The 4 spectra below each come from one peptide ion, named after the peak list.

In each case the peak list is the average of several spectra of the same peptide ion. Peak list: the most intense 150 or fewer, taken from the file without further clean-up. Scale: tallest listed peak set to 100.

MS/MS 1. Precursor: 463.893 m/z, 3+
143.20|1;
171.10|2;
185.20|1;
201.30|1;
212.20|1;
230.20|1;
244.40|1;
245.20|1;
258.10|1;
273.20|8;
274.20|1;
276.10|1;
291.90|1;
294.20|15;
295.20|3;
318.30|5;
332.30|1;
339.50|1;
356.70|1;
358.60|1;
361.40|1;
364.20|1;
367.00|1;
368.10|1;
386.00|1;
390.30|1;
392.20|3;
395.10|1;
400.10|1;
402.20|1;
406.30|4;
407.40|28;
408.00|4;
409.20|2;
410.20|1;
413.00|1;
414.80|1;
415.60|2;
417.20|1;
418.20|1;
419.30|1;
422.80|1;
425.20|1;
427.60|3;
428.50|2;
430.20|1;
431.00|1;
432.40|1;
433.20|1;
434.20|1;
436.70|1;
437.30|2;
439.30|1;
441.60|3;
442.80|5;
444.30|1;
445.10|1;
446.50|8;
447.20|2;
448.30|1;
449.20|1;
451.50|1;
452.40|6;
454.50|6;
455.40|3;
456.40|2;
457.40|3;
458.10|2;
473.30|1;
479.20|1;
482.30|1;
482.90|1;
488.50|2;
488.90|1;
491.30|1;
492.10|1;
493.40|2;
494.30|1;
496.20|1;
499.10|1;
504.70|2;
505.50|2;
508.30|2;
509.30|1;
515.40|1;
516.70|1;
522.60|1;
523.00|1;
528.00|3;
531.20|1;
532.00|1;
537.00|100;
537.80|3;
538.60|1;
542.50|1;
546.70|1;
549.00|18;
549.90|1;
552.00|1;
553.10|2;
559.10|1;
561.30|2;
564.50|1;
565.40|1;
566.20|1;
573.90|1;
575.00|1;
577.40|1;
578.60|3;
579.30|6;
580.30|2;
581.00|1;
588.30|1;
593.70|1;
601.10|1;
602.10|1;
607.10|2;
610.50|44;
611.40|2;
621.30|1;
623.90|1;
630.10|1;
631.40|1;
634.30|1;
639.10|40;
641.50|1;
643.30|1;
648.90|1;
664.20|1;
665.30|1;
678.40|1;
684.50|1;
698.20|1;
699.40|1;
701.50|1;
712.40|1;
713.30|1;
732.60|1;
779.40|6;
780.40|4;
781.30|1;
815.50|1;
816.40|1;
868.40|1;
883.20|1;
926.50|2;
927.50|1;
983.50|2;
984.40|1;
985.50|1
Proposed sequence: LGFPC[Carbamidomethyl]HVAVDM[Oxidation]K [high, 99%]
Mods: carbamidomethylation on C5 and oxidation on M11
Matched intensity: 60%
Order not fixed by the main ion series: C5-V7, V9-D10, M11-K12
Matched peaks:
* 294.20 = y(2)
* 508.30 = y(4)
* 579.30 = y(5)
* 488.50 = y(8)++
* 537.00 = y(9)++
* 610.50 = y(10)++
* 407.40 = y(10)+++
* 639.10 = y(11)++
* 318.30 = b(3)
* 406.30 = b(7)++
* 549.00 = b(10)++
* 392.20 = y(3)-NH3
* 509.30 = y(4) isotope
* 580.30 = y(5) isotope

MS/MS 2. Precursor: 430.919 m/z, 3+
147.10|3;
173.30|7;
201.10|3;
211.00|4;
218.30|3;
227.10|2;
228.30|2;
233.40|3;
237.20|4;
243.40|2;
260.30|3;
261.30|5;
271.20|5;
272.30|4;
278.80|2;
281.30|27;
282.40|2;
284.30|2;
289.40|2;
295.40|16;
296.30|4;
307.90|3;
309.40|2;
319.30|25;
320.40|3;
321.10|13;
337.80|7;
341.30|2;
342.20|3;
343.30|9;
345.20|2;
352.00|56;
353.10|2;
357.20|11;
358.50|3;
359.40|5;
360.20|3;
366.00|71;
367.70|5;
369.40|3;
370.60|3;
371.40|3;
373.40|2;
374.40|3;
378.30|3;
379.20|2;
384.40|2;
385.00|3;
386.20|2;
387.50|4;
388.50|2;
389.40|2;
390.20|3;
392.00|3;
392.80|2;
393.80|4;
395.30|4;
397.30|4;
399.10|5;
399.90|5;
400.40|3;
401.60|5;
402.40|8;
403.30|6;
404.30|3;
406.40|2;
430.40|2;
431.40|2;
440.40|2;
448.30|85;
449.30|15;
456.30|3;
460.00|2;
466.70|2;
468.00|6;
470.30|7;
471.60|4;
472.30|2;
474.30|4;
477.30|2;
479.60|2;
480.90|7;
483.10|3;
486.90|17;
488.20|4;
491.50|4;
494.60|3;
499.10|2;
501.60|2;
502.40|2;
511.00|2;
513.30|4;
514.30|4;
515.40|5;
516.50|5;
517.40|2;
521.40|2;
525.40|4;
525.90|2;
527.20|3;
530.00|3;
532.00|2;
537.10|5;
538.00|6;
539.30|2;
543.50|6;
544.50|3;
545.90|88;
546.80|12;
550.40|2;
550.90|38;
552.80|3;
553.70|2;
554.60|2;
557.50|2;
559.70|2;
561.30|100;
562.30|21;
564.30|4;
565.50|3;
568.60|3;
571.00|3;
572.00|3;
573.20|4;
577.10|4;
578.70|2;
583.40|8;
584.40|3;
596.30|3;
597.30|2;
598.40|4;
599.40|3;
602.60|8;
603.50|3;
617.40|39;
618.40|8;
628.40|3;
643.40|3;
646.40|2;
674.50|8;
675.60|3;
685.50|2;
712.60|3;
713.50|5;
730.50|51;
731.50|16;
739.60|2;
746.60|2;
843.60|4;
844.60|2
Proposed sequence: SLRPYLIETAK [high, 99%]
Mods: none
Matched intensity: 52%
Order not fixed by the main ion series: S1-L2, P4-Y5, A10-K11
Matched peaks:
* 218.30 = y(2)
* 319.30 = y(3)
* 448.30 = y(4)
* 561.30 = y(5)
* 281.30 = y(5)++
* 674.50 = y(6)
* 545.90 = y(9)++
* 357.20 = b(3)
* 617.40 = b(5)
* 730.50 = b(6)
* 366.00 = b(6)++
* 843.60 = b(7)
* 486.90 = b(8)++
* 449.30 = y(4) isotope
* 562.30 = y(5) isotope
* 618.40 = b(5) isotope
* 675.60 = y(6) isotope
* 731.50 = b(6) isotope
* 844.60 = b(7) isotope

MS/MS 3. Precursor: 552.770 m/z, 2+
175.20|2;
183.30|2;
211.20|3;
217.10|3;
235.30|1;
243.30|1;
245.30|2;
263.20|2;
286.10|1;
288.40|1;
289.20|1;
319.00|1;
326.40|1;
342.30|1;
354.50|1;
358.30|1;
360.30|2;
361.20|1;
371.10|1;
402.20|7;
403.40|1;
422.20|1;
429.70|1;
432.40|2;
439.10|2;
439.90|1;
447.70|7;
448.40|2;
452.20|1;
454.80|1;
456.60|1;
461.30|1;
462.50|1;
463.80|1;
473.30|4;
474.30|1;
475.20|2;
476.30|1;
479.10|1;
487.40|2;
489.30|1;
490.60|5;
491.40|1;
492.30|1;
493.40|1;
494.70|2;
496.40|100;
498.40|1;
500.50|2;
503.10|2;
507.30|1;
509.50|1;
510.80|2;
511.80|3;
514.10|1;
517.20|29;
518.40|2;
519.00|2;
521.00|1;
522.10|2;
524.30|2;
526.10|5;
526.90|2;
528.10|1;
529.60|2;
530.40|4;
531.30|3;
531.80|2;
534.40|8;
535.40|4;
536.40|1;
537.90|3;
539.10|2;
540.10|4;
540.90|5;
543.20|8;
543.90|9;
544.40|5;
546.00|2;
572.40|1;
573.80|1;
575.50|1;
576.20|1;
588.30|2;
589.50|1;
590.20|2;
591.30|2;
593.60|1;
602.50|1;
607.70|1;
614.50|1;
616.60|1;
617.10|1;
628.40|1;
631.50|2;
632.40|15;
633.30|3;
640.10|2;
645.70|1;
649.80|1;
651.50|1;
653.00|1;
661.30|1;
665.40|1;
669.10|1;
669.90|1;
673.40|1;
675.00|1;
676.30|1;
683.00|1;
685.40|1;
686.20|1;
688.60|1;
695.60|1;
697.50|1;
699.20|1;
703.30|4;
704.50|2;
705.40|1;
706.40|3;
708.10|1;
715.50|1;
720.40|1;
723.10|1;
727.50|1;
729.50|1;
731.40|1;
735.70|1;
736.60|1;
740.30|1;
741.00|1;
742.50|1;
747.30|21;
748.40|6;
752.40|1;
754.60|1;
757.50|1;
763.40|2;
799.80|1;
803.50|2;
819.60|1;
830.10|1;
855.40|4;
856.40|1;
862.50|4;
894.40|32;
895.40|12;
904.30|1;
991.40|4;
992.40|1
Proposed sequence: LPFDDDNIR [high, 99%]
Mods: none
Matched intensity: 56%
Order not fixed by the main ion series: N7-R9
Matched peaks:
* 402.20 = y(3)
* 517.20 = y(4)
* 632.40 = y(5)
* 747.30 = y(6)
* 894.40 = y(7)
* 447.70 = y(7)++
* 991.40 = y(8)
* 496.40 = y(8)++
* 211.20 = b(2)
* 473.30 = b(4)
* 588.30 = b(5)
* 703.30 = b(6)
* 543.90 = p-H2O++
* 403.40 = y(3) isotope
* 474.30 = b(4) isotope
* 633.30 = y(5) isotope
* 748.40 = y(6) isotope
* 895.40 = y(7) isotope
* 992.40 = y(8) isotope

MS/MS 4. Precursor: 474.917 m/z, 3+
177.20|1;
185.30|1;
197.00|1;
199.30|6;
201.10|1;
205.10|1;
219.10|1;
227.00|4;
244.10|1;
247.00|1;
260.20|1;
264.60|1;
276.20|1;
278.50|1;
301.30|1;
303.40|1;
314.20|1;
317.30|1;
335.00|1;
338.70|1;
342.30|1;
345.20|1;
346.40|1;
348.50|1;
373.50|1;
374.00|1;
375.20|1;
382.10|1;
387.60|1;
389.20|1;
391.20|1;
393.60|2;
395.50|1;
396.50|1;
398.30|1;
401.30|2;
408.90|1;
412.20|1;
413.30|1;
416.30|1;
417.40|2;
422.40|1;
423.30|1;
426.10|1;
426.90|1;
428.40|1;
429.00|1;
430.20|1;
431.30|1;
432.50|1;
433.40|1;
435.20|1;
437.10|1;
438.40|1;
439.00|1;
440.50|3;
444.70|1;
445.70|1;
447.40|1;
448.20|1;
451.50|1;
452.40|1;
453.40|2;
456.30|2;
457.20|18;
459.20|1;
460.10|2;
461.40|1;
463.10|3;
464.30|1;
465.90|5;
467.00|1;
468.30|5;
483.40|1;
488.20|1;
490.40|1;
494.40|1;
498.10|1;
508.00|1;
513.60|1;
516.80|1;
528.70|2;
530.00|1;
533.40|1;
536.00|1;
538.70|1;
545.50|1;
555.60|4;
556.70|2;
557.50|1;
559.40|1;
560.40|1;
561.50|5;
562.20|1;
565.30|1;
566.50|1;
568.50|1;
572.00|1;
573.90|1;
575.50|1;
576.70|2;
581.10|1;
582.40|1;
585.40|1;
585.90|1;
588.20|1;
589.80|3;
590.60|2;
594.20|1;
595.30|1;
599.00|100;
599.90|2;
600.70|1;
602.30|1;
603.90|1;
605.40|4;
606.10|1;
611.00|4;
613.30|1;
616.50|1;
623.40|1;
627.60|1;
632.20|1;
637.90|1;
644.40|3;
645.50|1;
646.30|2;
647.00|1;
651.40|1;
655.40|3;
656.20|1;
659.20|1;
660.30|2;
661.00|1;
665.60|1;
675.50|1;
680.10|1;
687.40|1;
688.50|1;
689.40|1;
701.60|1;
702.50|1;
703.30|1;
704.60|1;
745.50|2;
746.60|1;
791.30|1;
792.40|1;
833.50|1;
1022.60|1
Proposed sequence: LISYLSAFHTDR [fairly high, 90%]
Mods: none
Matched intensity: 41%
Order not fixed by the main ion series: Y4-L5, S6-R12
Matched peaks:
* 417.40 = y(7)++
* 555.60 = y(9)++
* 599.00 = y(10)++
* 655.40 = y(11)++
* 199.30 = a(2)

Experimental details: Origin (species): Schizosaccharomyces pombe. Fragmentation was carried out by CID. The fragment scans are low resolution (about ±0.5 m/z).